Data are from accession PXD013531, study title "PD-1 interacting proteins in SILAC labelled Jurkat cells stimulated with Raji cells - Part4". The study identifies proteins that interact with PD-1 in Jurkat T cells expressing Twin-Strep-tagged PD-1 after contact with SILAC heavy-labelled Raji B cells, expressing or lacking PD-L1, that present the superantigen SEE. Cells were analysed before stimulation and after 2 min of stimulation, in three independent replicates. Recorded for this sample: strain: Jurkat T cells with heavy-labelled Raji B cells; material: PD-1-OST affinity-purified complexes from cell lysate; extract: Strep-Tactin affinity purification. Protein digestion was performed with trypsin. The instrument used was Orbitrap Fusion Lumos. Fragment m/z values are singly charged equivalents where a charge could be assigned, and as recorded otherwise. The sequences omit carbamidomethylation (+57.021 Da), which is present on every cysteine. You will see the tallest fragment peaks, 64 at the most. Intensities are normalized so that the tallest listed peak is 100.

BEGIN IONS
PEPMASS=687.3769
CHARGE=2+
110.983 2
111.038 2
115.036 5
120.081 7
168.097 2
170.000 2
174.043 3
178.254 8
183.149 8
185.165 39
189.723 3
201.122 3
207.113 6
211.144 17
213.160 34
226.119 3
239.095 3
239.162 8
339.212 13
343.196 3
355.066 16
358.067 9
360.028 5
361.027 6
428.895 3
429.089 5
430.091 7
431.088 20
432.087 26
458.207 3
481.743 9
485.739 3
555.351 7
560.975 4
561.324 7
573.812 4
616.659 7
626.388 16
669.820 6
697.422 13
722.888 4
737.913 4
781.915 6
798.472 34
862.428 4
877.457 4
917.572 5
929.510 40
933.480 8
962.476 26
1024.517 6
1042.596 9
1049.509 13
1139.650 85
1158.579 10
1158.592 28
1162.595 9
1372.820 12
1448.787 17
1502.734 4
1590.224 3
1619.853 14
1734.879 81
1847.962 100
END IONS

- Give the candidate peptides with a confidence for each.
  FSPLMTAAVLGTR[Label:13C(6)15N(4)]
Certainty: 99%

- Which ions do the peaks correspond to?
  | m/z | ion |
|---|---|
| 120.081 | imm F |
| 207.113 | a_2 |
| 343.196 | y_3 |
| 555.351 | y_5 |
| 561.324 | y_11-H2O^2 |
| 626.388 | y_6 |
| 697.422 | y_7 |
| 798.472 | y_8 |
| 929.510 | y_9 |
| 1042.596 | y_10 |
| 1139.650 | y_11 |

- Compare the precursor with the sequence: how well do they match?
  Taking 687.3779 as the calculated m/z, the error equals -1.4 ppm.

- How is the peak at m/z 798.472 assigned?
  The ion at m/z 798.472 is y_8, corresponding to the last 8 residues (TAAVLGTR), charge 1+.

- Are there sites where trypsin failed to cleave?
  There are none.

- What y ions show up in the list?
  y3, y5, y6, y7, y8, y9, y10 and y11.